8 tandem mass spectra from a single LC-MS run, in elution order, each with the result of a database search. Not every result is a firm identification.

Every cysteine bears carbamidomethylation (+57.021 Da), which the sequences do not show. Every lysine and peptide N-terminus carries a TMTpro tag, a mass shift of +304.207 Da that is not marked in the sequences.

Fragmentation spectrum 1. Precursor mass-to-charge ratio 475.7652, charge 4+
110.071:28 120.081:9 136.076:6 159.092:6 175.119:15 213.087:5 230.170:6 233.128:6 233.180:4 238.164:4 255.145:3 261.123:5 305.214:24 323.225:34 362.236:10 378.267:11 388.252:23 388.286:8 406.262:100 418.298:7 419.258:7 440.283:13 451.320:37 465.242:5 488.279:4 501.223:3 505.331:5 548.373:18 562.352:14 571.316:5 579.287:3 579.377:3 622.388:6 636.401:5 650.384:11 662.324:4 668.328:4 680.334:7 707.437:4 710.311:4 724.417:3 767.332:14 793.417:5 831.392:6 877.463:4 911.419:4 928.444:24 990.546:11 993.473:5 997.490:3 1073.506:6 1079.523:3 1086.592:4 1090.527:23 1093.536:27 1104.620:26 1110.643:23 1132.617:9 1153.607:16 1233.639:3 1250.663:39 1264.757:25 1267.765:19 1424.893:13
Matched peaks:
451.320 → y1 +K
579.377 → y3 +GA
636.401 → y4 +G
707.437 → y5 +A
419.258 → b1 +N
579.287 → b2 +C
680.334 → b3 +T
793.417 → b4 +I
505.331 → y2-17
562.352 → y3-17
662.324 → b3-18
305.214 → tag ion
Peptide: NCTIVSPDAGGAK at M+2
Estimated confidence: strong
Modifications: only the fixed ones; Calculated monoisotopic mass: 1897.0224 Da; Stretches of unproven order: V5-D8, G11-A12

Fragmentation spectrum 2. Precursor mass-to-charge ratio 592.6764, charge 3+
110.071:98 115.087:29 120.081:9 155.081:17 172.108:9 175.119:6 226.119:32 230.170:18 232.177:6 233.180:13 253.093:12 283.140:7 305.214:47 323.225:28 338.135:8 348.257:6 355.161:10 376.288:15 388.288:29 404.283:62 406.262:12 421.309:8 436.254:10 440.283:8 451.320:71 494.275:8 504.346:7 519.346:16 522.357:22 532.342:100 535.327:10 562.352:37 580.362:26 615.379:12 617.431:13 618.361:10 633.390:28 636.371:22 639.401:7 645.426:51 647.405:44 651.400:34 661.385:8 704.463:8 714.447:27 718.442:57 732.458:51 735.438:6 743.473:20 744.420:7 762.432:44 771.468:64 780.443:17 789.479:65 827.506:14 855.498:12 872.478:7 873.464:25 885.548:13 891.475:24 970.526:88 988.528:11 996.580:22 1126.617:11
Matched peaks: none
Peptide: unidentified

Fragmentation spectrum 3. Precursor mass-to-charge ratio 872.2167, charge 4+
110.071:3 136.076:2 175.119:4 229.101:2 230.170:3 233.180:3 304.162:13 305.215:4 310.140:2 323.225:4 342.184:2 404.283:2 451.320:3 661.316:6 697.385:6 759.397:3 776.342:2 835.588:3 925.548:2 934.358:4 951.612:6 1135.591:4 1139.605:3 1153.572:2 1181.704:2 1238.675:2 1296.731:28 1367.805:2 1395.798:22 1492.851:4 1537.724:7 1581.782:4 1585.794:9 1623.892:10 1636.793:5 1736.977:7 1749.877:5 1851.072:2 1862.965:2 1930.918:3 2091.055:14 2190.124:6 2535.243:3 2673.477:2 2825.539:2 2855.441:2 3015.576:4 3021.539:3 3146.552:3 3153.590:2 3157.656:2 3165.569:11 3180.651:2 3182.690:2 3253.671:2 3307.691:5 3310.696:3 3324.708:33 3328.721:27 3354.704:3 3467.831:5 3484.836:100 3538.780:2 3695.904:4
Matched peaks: none
Peptide: no confident match

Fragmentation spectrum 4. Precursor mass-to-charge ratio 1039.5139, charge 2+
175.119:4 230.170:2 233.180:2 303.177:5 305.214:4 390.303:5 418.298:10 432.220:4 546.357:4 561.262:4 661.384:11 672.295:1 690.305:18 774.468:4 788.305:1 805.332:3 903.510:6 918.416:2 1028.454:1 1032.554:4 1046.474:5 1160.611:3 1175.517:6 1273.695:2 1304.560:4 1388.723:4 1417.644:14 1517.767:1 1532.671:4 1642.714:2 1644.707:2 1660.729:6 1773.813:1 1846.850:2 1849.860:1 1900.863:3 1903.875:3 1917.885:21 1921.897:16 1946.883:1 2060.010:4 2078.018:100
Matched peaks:
175.119 → y1 +R
303.177 → y3 +GA
432.220 → y4 +E
561.262 → y5 +E
690.305 → y6 +E
805.332 → y7 +D
918.416 → y8 +L
1046.474 → y9 +Q
1175.517 → y10 +E
1304.560 → y11 +E
1417.644 → y12 +L
1532.671 → y13 +D
1660.729 → y14 +Q
418.298 → b1 +I
546.357 → b2 +Q
661.384 → b3 +D
774.468 → b4 +L
903.510 → b5 +E
1032.554 → b6 +E
1160.611 → b7 +Q
1273.695 → b8 +L
1388.723 → b9 +D
1517.767 → b10 +E
672.295 → y6-18
788.305 → y7-17
1642.714 → y14-18
390.303 → a1
2078.018 → precursor
305.214 → tag ion
Peptide: IQDLEEQLDEEEGAR
Estimated confidence: very strong
Modifications: only the fixed ones; Calculated monoisotopic mass: 2077.0136 Da; Taxon: Rattus norvegicus; Specificity: one end was not made by the enzyme; Stretches of unproven order: G13-A14

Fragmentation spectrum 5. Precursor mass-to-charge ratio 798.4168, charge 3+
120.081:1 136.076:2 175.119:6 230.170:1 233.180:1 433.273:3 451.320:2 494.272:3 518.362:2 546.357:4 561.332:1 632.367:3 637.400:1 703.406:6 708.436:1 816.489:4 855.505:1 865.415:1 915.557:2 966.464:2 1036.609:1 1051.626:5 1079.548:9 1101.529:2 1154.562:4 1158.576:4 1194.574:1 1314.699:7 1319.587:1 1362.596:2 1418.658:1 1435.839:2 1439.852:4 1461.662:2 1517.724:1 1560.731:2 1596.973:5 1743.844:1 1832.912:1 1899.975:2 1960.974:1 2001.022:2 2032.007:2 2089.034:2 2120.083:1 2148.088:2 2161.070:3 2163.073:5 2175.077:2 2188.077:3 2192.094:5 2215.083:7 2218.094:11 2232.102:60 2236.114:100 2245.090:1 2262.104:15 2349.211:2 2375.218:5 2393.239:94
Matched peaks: none
Peptide: no confident match

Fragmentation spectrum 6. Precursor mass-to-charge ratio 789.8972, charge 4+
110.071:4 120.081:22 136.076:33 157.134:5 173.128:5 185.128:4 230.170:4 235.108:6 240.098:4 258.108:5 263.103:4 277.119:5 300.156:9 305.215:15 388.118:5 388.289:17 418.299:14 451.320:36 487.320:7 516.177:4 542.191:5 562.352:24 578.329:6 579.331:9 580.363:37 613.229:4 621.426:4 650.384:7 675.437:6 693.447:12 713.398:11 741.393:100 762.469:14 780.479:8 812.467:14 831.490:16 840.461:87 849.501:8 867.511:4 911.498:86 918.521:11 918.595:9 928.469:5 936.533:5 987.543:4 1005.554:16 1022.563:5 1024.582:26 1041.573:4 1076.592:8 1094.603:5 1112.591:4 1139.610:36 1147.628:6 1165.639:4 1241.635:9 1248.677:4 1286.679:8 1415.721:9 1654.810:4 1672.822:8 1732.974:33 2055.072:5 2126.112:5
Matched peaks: none
Peptide: no reliable match

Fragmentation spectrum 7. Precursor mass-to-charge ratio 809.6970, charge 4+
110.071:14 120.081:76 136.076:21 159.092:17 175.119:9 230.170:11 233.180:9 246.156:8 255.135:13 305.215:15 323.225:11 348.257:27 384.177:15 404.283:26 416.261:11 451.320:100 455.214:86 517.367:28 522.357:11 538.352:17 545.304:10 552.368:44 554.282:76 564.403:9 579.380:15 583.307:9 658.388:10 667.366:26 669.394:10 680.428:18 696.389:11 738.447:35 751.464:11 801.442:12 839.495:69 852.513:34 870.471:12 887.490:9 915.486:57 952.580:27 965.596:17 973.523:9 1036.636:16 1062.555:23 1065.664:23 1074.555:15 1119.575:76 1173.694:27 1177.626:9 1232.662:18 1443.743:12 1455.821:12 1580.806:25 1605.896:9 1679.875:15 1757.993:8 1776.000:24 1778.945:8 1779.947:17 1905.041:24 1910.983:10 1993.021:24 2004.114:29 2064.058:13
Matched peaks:
451.320 → y1 +K
579.380 → y2 +Q
680.428 → y3 +T
751.464 → y4 +A
852.513 → y5 +T
965.596 → y6 +I
1036.636 → y7 +A
1173.694 → y8 +H
1605.896 → y12
1776.000 → y14 +GL
1905.041 → y15 +E
404.283 → b1 +V
517.367 → b2 +I
1757.993 → y14-18
110.071 → imm. H
120.081 → imm. F
305.215 → tag ion
Peptide: VIHDNFGIMEGLMTTVHAITATQK
Estimated confidence: strong
Modifications: only the fixed ones; Calculated monoisotopic mass: 3234.7390 Da; Stretches of unproven order: H3-M9, G11-L12, M13-V16

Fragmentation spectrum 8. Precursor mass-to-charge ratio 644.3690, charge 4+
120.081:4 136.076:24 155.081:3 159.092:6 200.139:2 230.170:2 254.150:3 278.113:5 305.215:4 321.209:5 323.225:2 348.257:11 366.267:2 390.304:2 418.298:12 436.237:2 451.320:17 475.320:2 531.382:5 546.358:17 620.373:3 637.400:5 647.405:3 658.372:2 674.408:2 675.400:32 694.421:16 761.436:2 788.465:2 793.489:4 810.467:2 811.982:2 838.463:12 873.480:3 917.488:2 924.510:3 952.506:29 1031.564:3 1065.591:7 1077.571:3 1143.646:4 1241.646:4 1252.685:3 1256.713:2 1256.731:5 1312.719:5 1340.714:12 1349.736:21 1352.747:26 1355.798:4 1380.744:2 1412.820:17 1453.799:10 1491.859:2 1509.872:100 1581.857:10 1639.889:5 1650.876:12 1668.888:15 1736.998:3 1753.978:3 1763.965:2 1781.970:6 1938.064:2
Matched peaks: none
Peptide: unknown

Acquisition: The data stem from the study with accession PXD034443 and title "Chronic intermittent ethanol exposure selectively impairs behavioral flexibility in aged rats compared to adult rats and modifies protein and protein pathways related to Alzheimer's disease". Sample organism: Rattus norvegicus. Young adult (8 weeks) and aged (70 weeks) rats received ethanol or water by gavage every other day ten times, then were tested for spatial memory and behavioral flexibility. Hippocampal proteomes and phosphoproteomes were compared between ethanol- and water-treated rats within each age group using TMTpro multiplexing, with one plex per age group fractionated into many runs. Sample conditions: material: hippocampus; time: aged (70 weeks old at start); tmt mix: ethanol gavage and water gavage rats; fraction: 1. Enzyme: trypsin. The instrument in this experiment was Q Exactive HF.